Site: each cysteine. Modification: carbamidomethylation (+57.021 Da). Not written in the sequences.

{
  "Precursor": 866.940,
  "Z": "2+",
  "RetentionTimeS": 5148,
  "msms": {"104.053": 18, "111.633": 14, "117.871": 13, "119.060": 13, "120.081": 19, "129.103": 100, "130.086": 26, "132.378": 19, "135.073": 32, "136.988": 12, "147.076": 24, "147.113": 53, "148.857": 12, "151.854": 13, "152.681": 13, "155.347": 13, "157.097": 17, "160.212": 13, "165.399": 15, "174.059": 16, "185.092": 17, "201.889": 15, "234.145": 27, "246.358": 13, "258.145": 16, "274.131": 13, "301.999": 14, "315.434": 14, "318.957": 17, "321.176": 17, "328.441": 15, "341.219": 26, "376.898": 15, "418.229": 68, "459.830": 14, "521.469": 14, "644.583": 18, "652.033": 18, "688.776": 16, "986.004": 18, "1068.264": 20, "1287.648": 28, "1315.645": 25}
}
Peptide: (ac)-MMPSRTNLATGLPSSK
Assignment confidence: high, 90%
Formula: C72H125N21O24S2
Calculated monoisotopic mass: 1731.8648 Da
Share of listed intensity explained: 41%
Cleavages seen: 5 of 15
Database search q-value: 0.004
From protein: Transmembrane protein 230 (Tmem230, Q8CIB6)
Measured neutral mass: 1731.865 Da
Order not shown by the fragments: M2-L12
Identified fragments: 129.10 is y1-H2O+, 418.23 is y4+, 147.11 is y1+, 1287.65 is a12+, 234.15 is y2+, 130.09 is y1-NH3+, 1315.65 is b12+, 104.05 is immonium M, 321.18 is y3+, 174.06 is b1+

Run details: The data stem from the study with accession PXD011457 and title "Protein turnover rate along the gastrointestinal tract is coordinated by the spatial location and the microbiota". Sample organism: Mus musculus. Sample conditions: fraction: SAX fraction pH 11. The digestion used trypsin. Tandem mass spectra were obtained by HCD.